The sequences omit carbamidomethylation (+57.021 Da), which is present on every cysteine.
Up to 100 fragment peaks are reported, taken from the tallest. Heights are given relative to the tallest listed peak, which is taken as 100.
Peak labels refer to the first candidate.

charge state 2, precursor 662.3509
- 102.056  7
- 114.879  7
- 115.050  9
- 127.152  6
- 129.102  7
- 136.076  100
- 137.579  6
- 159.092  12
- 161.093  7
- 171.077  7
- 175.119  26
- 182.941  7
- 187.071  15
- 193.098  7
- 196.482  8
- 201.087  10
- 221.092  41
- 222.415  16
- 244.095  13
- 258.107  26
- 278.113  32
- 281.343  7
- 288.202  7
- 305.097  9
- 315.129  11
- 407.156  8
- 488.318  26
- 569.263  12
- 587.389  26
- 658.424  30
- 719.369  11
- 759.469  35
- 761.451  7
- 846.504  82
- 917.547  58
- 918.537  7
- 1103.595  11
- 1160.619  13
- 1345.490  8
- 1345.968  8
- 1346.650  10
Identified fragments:
m/z 175.119: y1
m/z 288.202: y2
m/z 488.318: y4
m/z 587.389: y5
m/z 658.424: y6
m/z 759.469: y7
m/z 846.504: y8
m/z 917.547: y9
m/z 1103.595: y11
m/z 1160.619: y12
m/z 221.092: b2
m/z 278.113: b3
m/z 407.156: b4
m/z 193.098: a2
m/z 115.050: int GG
m/z 187.071: int GE
m/z 201.087: int EA
m/z 244.095: int GGE
m/z 258.107: int GEA
m/z 315.129: int GGEA
m/z 102.056: immonium E
m/z 136.076: immonium Y
Suggested sequence: YGGEASTAVTVLR - 99%
Mods: none; Calculated monoisotopic mass: 1322.6830 Da; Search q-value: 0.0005; Species: Sordaria macrospora; Precursor neutral mass: 1322.687 Da; Stretches of unproven order: T10-V11

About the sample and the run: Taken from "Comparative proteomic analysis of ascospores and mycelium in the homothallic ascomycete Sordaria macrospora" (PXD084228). The sample was obtained from Sordaria macrospora. Sample details: genotype: wild type; medium: SWG medium. The enzyme used for digestion was trypsin. Instrument: Q Exactive HF, HCD.